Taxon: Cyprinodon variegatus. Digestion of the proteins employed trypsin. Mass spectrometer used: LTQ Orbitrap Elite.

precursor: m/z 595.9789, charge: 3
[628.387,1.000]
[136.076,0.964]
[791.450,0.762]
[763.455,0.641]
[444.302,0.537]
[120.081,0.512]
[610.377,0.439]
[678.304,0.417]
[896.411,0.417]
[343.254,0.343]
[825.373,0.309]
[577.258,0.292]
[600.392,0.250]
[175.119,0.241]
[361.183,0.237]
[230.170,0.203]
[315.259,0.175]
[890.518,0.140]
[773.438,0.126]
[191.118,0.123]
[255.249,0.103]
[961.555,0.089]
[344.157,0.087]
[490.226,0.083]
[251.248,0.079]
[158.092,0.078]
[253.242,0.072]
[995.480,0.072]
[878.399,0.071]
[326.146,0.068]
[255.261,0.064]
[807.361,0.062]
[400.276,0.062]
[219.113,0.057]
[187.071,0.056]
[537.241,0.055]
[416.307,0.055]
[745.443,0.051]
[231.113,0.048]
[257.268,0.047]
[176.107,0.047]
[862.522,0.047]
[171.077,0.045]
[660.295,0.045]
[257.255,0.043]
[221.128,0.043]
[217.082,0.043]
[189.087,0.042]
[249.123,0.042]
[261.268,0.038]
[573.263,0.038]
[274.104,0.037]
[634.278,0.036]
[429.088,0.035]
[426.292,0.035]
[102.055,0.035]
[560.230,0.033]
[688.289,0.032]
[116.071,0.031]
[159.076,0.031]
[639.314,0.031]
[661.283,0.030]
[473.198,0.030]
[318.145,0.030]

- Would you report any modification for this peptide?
  Reportable modification: yes; a TMT 6/10/11-plex tag on the N-terminus.

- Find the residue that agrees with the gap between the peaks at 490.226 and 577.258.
  That is a gap of 87.032, so it matches serine (S) (residue mass 87.032).

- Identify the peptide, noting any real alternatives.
  [TMT6plex]-ITPSYVAFTSEGER 0.99

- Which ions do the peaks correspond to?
  102.06 → Imm-E
120.08 → Imm-F
136.08 → Imm-Y
158.09 → y1-NH3
159.08 → EG-CO internal
171.08 → TS-H2O internal
175.12 → y1
187.07 → EG internal
189.09 → TS internal
191.12 → AF-CO internal
217.08 → SE internal
219.11 → AF internal
221.13 → FT-CO internal
230.17 → cleaved tag
231.11 → FT-H2O internal
249.12 → FT internal
274.10 → SEG internal
315.26 → a1
343.25 → b1
344.16 → y3-NH3
361.18 → y3
416.31 → a2
426.29 → b2-H2O
444.30 → b2
473.20 → y4-NH3
490.23 → y4
560.23 → y5-NH3
577.26 → y5
600.39 → a4
610.38 → b4-H2O
628.39 → b4
660.30 → y6-H2O
661.28 → y6-NH3
678.30 → y6
763.46 → a5
773.44 → b5-H2O
791.45 → b5
807.36 → y7-H2O
825.37 → y7
862.52 → a6
878.40 → y8-H2O
890.52 → b6
896.41 → y8
961.56 → b7
995.48 → y9

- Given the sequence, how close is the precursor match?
  m/z (calc) = 595.9789; error = +0.1 ppm.

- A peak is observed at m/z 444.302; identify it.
  The signal at m/z 444.302 corresponds to b2, namely the first 2 residues (IT), charge 1+.

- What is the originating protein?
  Endoplasmic reticulum chaperone BIP (A0A3Q2EDD4), residues 59 to 72.

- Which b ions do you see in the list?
  b1, b2, b4, b5, b6 and b7.